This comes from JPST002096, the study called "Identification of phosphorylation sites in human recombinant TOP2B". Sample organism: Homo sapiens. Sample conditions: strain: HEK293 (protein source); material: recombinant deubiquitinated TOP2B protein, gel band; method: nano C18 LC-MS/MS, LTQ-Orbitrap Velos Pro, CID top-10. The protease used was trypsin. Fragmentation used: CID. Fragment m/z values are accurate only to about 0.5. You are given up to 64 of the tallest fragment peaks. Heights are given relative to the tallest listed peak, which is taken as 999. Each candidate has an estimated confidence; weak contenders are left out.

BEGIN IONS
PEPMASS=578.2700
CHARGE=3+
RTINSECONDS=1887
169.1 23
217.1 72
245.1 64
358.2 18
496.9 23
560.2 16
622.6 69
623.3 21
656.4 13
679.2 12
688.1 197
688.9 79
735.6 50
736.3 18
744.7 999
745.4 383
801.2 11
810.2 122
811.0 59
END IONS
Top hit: IMIMTDQ(deam)DQDGSHIK
Match confidence: 0.30
Other contenders: IMIMTDQDQ(deam)DGSHIK, probability 0.30; IMIMTDQDQDGSHIK as its M+1 isotope, probability 0.25; other, probability 0.15
Assignments (best match):
- y13++, 744.7
- y12++, 688.1
- y14++, 810.2
- a2, 217.1
- b2, 245.1
- y13+++, 496.9
- b3, 358.2
- y6, 656.4